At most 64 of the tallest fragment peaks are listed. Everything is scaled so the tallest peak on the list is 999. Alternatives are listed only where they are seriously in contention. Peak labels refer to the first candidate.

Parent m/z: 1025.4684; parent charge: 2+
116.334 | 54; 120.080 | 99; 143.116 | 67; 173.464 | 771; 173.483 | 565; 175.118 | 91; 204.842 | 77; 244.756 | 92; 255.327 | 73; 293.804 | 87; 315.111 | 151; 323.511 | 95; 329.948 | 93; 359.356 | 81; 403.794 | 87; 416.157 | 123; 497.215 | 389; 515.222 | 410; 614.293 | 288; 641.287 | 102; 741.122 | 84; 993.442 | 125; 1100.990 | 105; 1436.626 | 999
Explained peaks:
mz,ion
175.118,y1 +R
1436.626,y13
315.111,b2 +[+57.0215]-C[+57.0215]P
416.157,b3 +T
515.222,b4 +V
614.293,b5 +V
497.215,b4-H2O
120.080,F immonium
Putative IDs:
1) [+57.0215]-C[+57.0215]PTVVPAYDFNPEADAAR 0.35
Observed mass: 2048.922 Da

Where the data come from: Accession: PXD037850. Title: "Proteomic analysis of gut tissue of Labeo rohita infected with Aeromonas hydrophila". The specimen is from Labeo rohita. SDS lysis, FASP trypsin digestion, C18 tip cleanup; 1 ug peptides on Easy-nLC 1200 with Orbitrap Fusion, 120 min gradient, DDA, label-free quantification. Recorded for this sample: material: intestine tissue; treatment: vehicle (PBS injection); time: 48 hours post infection. The digesting enzyme was trypsin. Run on Orbitrap Fusion, fragmented with HCD.